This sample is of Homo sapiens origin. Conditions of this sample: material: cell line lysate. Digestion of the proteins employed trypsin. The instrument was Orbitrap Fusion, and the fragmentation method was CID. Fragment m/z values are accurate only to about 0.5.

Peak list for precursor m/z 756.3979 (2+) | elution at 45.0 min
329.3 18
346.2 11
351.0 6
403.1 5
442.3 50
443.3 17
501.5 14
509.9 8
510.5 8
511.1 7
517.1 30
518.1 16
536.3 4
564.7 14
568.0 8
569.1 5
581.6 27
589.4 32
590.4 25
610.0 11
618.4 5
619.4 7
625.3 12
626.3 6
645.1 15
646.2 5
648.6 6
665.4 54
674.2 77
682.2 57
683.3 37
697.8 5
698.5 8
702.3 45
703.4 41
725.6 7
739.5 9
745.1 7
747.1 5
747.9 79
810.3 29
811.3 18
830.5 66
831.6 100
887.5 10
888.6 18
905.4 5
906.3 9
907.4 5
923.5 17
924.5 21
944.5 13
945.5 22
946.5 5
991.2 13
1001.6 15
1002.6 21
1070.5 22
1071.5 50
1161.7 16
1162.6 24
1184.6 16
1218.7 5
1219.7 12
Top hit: (tmt)-VIFLQGGGC(cam)GQF
Reliability: 0.99
Modifications: a TMT 6/10/11-plex tag on the N-terminus and carbamidomethylation on C9; Elemental formula: C66[13C]4H107N16[15N]O18S; Precursor mass error: +0.5 ppm; Backbone bonds with an ion: 10 of 11; Observed mass: 1510.781 Da; Order not fixed by the main ion series: Q11-F12
Peak annotations: 329.3: b(1), 351.0: y(3), 442.3: b(2), 443.3: b(2) 13C, 589.4: b(3), 625.3: y(6), 626.3: y(6) 13C, 682.2: y(7), 702.3: b(4), 810.3: y(8), 811.3: y(8) 13C, 830.5: b(5), 887.5: b(6), 905.4: y(9)-18, 923.5: y(9), 944.5: b(7), 1001.6: b(8), 1070.5: y(10), 1161.7: b(9), 1218.7: b(10)